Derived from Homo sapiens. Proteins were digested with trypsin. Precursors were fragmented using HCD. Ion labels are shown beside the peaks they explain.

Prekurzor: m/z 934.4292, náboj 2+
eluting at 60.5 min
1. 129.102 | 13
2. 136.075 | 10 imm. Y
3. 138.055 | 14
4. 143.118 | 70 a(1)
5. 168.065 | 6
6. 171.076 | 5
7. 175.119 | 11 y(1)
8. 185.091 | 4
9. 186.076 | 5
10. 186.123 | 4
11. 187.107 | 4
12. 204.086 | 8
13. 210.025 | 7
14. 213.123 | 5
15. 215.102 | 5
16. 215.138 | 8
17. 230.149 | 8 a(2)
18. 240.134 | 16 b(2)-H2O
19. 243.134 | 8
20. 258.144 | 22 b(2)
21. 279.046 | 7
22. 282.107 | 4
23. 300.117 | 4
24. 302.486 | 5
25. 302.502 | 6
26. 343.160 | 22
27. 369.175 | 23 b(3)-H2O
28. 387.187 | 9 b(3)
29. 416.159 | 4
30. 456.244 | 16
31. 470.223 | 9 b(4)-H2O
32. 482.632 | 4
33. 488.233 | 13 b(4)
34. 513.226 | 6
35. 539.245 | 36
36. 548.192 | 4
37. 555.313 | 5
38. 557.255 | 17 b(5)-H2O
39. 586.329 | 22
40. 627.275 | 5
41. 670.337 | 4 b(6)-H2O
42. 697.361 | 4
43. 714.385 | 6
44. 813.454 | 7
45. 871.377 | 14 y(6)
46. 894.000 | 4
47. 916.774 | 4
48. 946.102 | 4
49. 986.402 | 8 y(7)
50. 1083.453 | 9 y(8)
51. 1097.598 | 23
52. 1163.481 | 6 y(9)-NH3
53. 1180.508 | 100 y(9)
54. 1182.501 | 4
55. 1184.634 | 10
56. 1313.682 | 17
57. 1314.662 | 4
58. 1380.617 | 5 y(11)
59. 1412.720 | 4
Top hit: [+57.0215]-ISETSLPPDMYEC[+57.0215]LR
Probability correct: 0.70
Other contenders: none in contention
Observed mass: 1866.844 Da